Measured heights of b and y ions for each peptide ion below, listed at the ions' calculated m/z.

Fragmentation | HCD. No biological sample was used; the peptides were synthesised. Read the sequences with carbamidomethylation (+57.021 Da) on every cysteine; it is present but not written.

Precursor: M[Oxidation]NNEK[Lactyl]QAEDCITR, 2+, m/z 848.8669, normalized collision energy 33
175.119	79	y1+
262.086	100	b2+
276.167	46	y2+
376.129	48	b3+
389.251	23	y3+
505.171	81	b4+
705.287	25	b5+
761.811	12	b12++
904.383	11	b7+

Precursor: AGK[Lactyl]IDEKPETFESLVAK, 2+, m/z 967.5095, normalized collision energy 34
147.113	20	y1+
218.150	25	y2+
329.182	100	b3+
442.266	9	b4+
1023.536	10	y9+
1120.589	40	y10+
1248.683	10	y11+

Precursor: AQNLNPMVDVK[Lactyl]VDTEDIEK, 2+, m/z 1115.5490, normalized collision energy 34
147.113	21	y1+
200.103	96	b2+
276.155	14	y2+
314.146	100	b3+
389.239	12	y3+
427.230	30	b4+
504.266	14	y4+
541.273	22	b5+
633.309	7	y5+
734.357	27	y6+
849.384	38	y7+
948.452	31	y8+
1148.568	26	y9+
1247.637	15	y10+
1362.663	25	y11+
1461.732	8	y12+
1689.825	25	y14+

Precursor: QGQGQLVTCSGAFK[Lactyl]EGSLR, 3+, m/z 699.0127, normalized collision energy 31
175.119	100	y1+
186.087	23	b2+
288.203	19	y2+
314.146	17	b3+
371.167	15	b4+
375.235	31	y3+
381.211	14	y6++
432.257	58	y4+
454.745	29	y7++
499.226	43	b5+
561.299	98	y5+
612.310	34	b6+
711.378	36	b7+
761.415	73	y6+
812.426	4	b8+
908.484	88	y7+
972.457	3	b9+
979.521	46	y8+
1036.542	46	y9+
1123.574	40	y10+

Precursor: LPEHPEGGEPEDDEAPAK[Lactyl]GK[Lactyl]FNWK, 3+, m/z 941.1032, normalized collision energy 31
147.113	21	y1+
211.144	2	b2+
333.192	12	y2+
340.187	4	b3+
447.235	9	y3+
477.246	12	b4+
522.243	2	b10++
526.282	11	y7++
574.298	3	b5+
594.303	11	y4+
610.327	100	y9++
644.278	9	b12++
645.846	2	y10++
701.792	2	b13++
760.362	8	b7+
766.313	5	b14++
794.420	10	y5+
801.831	10	b15++
817.384	1	b8+
851.441	42	y6+
885.876	1	b17++
946.427	48	b9+
1051.557	22	y7+
1114.503	1	b20++
1172.522	3	b11+
1219.647	50	y9+
1290.684	9	y10+
1354.609	8	y23++
1402.576	5	b13+
1531.618	9	b14+
1602.655	10	b15+
1649.781	1	y13+

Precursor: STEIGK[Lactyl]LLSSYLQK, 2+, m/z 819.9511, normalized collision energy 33
147.113	15	y1+
189.087	21	b2+
275.171	23	y2+
318.130	53	b3+
388.255	25	y3+
431.214	9	b4+
488.235	5	b5+
501.279	1	b9++
551.319	21	y4+
576.337	2	y9++
626.327	1	b11++
638.351	29	y5+
688.351	8	b6+
725.383	69	y6+
776.435	1	y13++
801.435	4	b7+
838.467	71	y7+
914.519	2	b8+
951.551	74	y8+
1151.667	22	y9+
1208.688	100	y10+
1321.773	21	y11+
1450.815	6	y12+

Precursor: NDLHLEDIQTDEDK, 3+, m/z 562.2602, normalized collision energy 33
147.113	37	y1+
230.077	8	b2+
262.140	39	y2+
391.182	21	y3+
419.190	12	b7++
480.220	25	b4+
506.209	27	y4+
593.304	15	b5+
607.257	87	y5+
722.347	11	b6+
735.316	26	y6+
837.374	100	b7+
950.458	22	b8+
1092.469	6	y9+
1205.553	8	y10+

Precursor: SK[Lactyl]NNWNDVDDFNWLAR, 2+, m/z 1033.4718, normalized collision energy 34
175.119	100	y1+
246.156	13	y2+
288.155	35	b2+
359.240	24	y3+
402.198	14	b3+
516.241	14	b4+
545.319	17	y4+
659.362	14	y5+
806.431	48	y6+
921.458	30	y7+
1036.485	51	y8+
1135.553	35	y9+
1250.580	36	y10+
1364.623	45	y11+
1778.788	13	y14+

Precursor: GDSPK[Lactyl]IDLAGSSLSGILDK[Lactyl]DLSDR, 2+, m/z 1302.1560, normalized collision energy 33
173.056	14	b2+
175.119	100	y1+
490.262	32	y4+
557.257	29	b5+
605.289	19	y5+
805.405	52	y6+
1033.516	38	y8+
1203.622	23	y10+
1290.654	22	y11+
1403.738	29	y12+
1490.770	25	y13+
1634.823	45	y15+
1705.860	47	y16+
1818.944	18	y17+
1933.971	19	y18+

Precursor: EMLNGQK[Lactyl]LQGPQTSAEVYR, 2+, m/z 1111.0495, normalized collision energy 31
175.119	35	y1+
261.090	12	b2+
338.182	22	y2+
437.251	12	y3+
488.217	5	b4+
545.239	4	b5+
554.275	2	y10++
566.293	4	y4+
637.330	6	y5+
673.297	4	b6+
724.362	12	y6+
749.372	1	b13++
774.904	1	y13++
825.410	11	y7+
838.934	2	y14++
867.444	1	y15++
873.413	9	b7+
924.466	2	y16++
981.008	9	y17++
986.498	4	b8+
1050.521	35	y9+
1107.543	100	y10+
1114.556	7	b9+
1235.601	36	y11+
1348.686	33	y12+
1548.802	14	y13+
1676.860	3	y14+
1733.882	3	y15+

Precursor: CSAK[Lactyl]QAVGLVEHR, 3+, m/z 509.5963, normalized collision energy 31
156.593	3	y2++
175.119	51	y1+
270.648	10	y4++
312.178	54	y2+
319.107	1	b3+
327.190	18	y5++
355.701	9	y6++
405.235	1	y7++
437.708	4	b8++
440.754	5	y8++
441.220	40	y3+
494.250	1	b9++
504.783	2	y9++
519.223	1	b4+
540.289	43	y4+
543.784	2	b10++
604.841	5	y10++
640.359	3	y11++
653.373	9	y5+
683.875	6	y12++
710.394	100	y6+
718.319	1	b6+
809.463	16	y7+
874.409	3	b8+
880.500	7	y8+
1008.559	6	y9+